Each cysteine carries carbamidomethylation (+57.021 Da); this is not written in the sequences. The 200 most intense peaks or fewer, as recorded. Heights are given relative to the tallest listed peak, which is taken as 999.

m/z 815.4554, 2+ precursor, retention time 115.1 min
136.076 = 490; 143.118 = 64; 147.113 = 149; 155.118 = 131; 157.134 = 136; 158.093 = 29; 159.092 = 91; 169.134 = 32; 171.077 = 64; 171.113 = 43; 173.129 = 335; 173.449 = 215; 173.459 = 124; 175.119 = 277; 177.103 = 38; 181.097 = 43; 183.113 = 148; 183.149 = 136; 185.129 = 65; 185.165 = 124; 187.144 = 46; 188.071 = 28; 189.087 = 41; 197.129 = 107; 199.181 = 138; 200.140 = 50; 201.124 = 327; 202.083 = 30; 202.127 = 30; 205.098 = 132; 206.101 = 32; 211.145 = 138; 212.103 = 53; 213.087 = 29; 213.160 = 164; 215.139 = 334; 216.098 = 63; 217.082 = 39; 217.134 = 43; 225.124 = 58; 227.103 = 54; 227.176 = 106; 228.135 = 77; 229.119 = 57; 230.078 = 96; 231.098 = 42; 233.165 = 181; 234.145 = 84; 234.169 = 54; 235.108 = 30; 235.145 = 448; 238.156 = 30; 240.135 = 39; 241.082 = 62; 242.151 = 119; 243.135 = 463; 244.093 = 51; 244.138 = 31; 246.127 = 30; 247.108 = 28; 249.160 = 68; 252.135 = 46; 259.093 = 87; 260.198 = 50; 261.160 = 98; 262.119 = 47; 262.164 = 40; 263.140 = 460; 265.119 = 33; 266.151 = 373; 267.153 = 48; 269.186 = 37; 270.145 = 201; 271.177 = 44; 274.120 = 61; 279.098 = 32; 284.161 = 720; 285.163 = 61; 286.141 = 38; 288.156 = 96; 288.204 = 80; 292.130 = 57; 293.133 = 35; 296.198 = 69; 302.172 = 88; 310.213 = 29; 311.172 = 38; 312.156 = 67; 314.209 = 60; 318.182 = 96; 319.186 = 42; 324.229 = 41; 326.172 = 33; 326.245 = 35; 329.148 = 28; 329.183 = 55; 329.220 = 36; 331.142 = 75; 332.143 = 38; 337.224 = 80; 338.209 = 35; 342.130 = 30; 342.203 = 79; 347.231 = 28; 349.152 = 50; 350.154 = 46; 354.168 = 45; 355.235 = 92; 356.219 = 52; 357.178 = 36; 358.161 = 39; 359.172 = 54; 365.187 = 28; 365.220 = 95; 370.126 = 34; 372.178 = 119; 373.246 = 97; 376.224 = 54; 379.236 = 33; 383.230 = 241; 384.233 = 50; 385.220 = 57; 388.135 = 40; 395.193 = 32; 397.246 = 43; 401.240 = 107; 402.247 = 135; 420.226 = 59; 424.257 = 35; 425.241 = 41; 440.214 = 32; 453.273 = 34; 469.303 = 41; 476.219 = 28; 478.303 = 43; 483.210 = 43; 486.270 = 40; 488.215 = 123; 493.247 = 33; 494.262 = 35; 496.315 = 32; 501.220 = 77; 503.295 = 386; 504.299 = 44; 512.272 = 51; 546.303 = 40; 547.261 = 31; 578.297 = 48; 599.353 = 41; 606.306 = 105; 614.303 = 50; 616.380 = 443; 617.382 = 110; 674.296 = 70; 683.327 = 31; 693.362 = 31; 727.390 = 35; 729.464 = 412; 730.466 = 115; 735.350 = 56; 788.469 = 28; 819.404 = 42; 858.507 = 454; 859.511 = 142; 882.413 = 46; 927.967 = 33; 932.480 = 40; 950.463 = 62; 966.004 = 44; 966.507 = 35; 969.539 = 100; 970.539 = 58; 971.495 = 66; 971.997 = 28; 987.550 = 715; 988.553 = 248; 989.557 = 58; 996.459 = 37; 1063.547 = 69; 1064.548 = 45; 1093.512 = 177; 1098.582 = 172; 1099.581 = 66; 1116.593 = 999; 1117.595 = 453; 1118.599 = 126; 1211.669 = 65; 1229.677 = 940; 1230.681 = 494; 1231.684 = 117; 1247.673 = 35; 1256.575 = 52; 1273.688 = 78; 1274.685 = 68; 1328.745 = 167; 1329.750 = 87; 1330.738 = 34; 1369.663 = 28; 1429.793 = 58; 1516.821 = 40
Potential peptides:
#1 LSTVLEEEILTNIR | 99%
PTMs: none
Formula: C71H124N18O25
Calculated mass: 1628.8985 Da
Precursor neutral mass: 1628.896 Da
Stretches of unproven order: none
Interpreted peaks: 175.12 [y1], 288.20 [y2], 402.25 [y3], 503.30 [y4], 616.38 [y5], 729.46 [y6], 858.51 [y7], 987.55 [y8], 1116.59 [y9], 1229.68 [y10], 1328.75 [y11], 1429.79 [y12], 1516.82 [y13], 201.12 [b2], 302.17 [b3], 401.24 [b4], 158.09 [y1-NH3], 271.18 [y2-NH3], 385.22 [y3-NH3], 486.27 [y4-NH3], 599.35 [y5-NH3], 969.54 [y8-H2O], 1098.58 [y9-H2O], 1211.67 [y10-H2O], 183.11 [b2-H2O], 284.16 [b3-H2O], 383.23 [b4-H2O], 496.32 [b5-H2O], 173.13 [a2], 373.25 [a4], 171.08 [ST-H2O internal], 185.17 [VL-CO internal], 187.14 [LT-CO internal], 189.09 [ST internal], 197.13 [LT-H2O internal], 199.18 [IL-CO internal], 200.14 [NI-CO internal], 213.16 [VL internal], 215.14 [LT internal], 216.10 [TN internal], 225.12 [LE-H2O internal], 227.18 [IL internal], 228.14 [NI internal], 231.10 [EE-CO internal], 241.08 [EE-H2O internal], 243.14 [LE internal], 259.09 [EE internal], 270.15 [STV-H2O internal], 288.16 [STV internal], 296.20 [TVL-H2O internal], 311.17 [LTN-H2O internal], 314.21 [TVL internal], 329.18 [LTN internal], 338.21 [EIL-H2O internal], 342.20 [VLE internal], 354.17 [LEE-H2O internal], 356.22 [EIL internal], 370.13 [EEE-H2O internal], 372.18 [LEE internal], 388.14 [EEE internal], 501.22 [LEEE internal], 202.13 [b2 13C], 244.14 [LE internal 13C], 285.16 [b3-H2O 13C], 384.23 [b4-H2O 13C], 504.30 [y4 13C], 617.38 [y5 13C], 730.47 [y6 13C], 859.51 [y7 13C], 970.54 [y8-H2O 13C], 988.55 [y8 13C], 989.56 [y8 13C2], 1099.58 [y9-H2O 13C], 1117.60 [y9 13C], 1118.60 [y9 13C2], 1230.68 [y10 13C], 1231.68 [y10 13C2], 1329.75 [y11 13C]

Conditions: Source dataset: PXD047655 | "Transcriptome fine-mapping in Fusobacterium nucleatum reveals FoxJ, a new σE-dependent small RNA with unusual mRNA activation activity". The sample was sourced from Fusobacterium nucleatum subsp. nucleatum ATCC 23726. Sample conditions: strain: ATCC 23726; material: cells; genome: NZ_CP028109.1. Proteolysis: trypsin. Data were collected with HCD fragmentation on Orbitrap Fusion.